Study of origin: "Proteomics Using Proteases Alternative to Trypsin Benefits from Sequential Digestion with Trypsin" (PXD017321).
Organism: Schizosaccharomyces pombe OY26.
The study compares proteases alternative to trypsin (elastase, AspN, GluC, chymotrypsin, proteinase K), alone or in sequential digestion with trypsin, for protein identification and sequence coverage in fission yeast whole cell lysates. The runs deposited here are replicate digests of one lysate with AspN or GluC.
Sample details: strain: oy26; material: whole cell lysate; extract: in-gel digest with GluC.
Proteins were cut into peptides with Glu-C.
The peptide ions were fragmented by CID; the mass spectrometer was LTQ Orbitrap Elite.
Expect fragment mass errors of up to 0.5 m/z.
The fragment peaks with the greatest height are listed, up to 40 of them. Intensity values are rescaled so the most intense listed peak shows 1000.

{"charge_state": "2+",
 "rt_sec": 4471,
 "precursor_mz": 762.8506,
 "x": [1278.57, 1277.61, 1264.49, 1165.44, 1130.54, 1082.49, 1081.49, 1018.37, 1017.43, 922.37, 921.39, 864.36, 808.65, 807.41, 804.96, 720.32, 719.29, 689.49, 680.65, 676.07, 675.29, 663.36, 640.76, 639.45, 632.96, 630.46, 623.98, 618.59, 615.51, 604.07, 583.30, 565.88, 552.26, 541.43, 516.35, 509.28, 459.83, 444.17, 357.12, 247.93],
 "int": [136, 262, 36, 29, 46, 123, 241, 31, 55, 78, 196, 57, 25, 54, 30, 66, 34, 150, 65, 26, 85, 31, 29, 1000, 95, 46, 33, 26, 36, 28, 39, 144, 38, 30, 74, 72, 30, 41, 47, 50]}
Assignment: SC[Carbamidomethyl]PVC[Carbamidomethyl]GGSGFRVIE
ID confidence: 99%
Modifications: carbamidomethylation on C2 and carbamidomethylation on C5 | Molecular formula: C63H101N19O21S2 | Theoretical neutral mass: 1523.6861 Da | Mass error: +0.4 ppm | Explained intensity: 76% | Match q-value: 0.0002 | Protein's organism: Schizosaccharomyces pombe | Observed mass: 1523.687 Da
What each peak is:
516.35 → y4
663.36 → y5
720.32 → y6
807.41 → y7
864.36 → y8
921.39 → y9
1081.49 → y10
541.43 → y10(2+)
1277.61 → y12
639.45 → y12(2+)
719.29 → y13(2+)
247.93 → b2
444.17 → b4
604.07 → b5
1165.44 → b11
1264.49 → b12
632.96 → b12(2+)
689.49 → b13(2+)
922.37 → y9 M+1
1082.49 → y10 M+1
1278.57 → y12 M+1